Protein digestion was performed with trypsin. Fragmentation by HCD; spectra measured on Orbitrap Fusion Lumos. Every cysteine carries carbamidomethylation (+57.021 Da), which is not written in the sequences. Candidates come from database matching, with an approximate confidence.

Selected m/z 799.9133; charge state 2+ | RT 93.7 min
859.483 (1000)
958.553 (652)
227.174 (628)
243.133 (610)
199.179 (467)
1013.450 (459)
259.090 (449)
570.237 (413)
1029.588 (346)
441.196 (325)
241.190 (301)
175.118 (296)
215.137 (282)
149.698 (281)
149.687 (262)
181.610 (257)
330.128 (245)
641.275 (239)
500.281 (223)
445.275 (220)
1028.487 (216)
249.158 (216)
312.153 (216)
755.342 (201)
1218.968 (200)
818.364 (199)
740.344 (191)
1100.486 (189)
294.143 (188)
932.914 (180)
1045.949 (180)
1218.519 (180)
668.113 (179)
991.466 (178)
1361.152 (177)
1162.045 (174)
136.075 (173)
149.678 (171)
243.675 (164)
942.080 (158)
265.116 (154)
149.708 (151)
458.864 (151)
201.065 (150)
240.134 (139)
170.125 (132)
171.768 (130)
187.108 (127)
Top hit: [-18.0106]-ESIEEAVSEVVNALK 0.40
Ions assigned: 859.48 [y8], 958.55 [y9], 570.24 [b5], 1029.59 [y10], 441.20 [b4], 330.13 [int EEA], 641.28 [b6], 445.28 [y4], 312.15 [b3], 740.34 [b7], 294.14 [b3-H2O]